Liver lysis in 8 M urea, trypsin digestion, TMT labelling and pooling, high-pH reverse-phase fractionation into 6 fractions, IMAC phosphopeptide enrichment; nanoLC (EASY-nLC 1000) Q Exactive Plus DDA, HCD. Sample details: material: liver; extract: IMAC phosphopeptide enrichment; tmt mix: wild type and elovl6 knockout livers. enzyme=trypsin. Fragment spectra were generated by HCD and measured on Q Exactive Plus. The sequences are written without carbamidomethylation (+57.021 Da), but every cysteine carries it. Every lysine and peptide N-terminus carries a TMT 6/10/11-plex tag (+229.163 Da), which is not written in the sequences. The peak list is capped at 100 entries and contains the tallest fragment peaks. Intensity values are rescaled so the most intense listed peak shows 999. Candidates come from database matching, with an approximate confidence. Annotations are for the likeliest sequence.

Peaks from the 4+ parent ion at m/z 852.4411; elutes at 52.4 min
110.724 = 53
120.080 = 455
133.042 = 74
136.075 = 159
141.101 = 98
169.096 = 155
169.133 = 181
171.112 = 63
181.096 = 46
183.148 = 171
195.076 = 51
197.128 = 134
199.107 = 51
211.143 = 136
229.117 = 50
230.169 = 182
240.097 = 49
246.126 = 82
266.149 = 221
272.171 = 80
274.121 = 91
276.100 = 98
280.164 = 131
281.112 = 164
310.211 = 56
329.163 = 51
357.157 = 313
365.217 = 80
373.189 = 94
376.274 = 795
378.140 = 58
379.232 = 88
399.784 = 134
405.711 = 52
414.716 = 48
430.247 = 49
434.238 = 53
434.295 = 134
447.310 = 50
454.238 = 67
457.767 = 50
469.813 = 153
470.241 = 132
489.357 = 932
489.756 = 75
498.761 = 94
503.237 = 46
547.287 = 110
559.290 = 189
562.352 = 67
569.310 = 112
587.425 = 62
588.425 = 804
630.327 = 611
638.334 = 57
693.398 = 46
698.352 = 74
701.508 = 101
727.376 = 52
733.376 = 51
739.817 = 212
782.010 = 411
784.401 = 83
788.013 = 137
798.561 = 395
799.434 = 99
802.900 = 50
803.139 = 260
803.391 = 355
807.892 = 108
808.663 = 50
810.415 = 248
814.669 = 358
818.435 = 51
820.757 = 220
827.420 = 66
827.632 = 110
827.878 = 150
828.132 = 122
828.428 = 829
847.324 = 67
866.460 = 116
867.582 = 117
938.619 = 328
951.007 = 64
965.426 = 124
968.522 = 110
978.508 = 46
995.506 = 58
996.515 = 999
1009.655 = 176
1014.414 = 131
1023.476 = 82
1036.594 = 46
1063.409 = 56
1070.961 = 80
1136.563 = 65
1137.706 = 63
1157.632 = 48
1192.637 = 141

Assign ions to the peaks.
376.274 y1 +K
489.357 y2 +L
588.425 y3 +V
701.508 y4 +I
798.561 y5 +P
399.784 y5++
1036.594 y7 +AS[Phospho]
430.247 b2 +AE
559.290 b3 +E
630.327 b4 +A
727.376 b5 +P
828.428 b6 +T
996.515 b8 +PA
1192.637 b10 +PV
867.582 y6-H3PO4
434.295 y6-H3PO4++
938.619 y7-H3PO4
469.813 y7-H3PO4++
1009.655 y8-H3PO4
1137.706 y9-H3PO4
693.398 y11-H3PO4++
784.401 y12-NH3++
810.415 b6-H2O
978.508 b8-H2O
968.522 a8
141.101 int AP-CO
169.096 int AP
169.133 int PV-CO
171.112 int PT-CO
181.096 int PT-H2O
183.148 int PI-CO
197.128 int PV
199.107 int PT
211.143 int PI
229.117 int VE
246.126 int CL-CO
266.149 int PAP
274.121 int CL
276.100 int M[Oxidation]Q
310.211 int PIV
357.157 int PVC
365.217 int PAPV
373.189 int VCL
378.140 int S[Phospho]PI
470.241 int PVCL
569.310 int PVCLV
638.334 int PAPVCL
698.352 int PVCLVE
133.042 Imm-C(cam)
230.169 whole tag

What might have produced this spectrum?
AEEAPTPAPVCLVEETTM[Oxidation]QAAS[Phospho]PIVLK
Assignment confidence: 99%

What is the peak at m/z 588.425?
mz=588.425; ion=y3; description=the last 3 residues (VLK), charge 1+

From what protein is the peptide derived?
Eukaryotic translation initiation factor 4 gamma 1a isoform X1 (eif4g1a, A0A8M3B020), residues 527 to 553.

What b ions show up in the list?
b2, b3, b4, b5, b6, b8 and b10.